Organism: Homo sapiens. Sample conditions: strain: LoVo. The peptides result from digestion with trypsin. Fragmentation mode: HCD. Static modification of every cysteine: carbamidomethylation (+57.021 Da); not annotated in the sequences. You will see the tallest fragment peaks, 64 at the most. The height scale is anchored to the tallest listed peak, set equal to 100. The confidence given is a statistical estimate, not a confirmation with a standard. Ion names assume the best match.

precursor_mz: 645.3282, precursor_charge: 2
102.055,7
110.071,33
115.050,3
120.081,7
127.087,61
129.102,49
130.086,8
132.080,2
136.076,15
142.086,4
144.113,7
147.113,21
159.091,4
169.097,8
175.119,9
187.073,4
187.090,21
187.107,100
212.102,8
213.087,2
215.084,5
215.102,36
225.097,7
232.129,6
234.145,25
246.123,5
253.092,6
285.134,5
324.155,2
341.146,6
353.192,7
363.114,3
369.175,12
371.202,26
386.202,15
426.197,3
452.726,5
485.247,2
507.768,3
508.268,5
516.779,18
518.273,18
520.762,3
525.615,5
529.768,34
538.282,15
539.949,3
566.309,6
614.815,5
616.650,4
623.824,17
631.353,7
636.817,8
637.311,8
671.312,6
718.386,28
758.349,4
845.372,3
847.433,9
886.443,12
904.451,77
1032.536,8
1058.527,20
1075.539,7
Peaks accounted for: 147.113 [y1 +K], 234.145 [y2 +S], 371.202 [y3 +H], 518.273 [y4 +F], 631.353 [y5 +L], 718.386 [y6 +S], 847.433 [y7 +E], 904.451 [y8 +G], 452.726 [y8++], 1032.536 [y9 +K], 516.779 [y9++], 566.309 [y10++ +V], 386.202 [b3 +[+43.0058]-DVK], 129.102 [y1-H2O], 130.086 [y1-NH3], 353.192 [y3-H2O], 886.443 [y8-H2O], 507.768 [y9-H2O++], 508.268 [y9-NH3++], 369.175 [b3-NH3], 426.197 [b4-NH3], 636.817 [p-NH3++], 187.073 [int. GE], 225.097 [int. HS], 285.134 [int. FH], 485.247 [int. SLFH], 102.055 [immonium E], 110.071 [immonium H], 120.081 [immonium F]
Rank 1: [+43.0058]-DVKGESLFHSK (0.98)
PTMs: carbamylation on the N-terminus; Chemical formula: C56H88N16O19; Calculated mass: 1288.6412 Da; Cleavages seen: 10 of 10; Source protein: Epithelial cell adhesion molecule (EPCAM, P16422); Position in protein: 219-229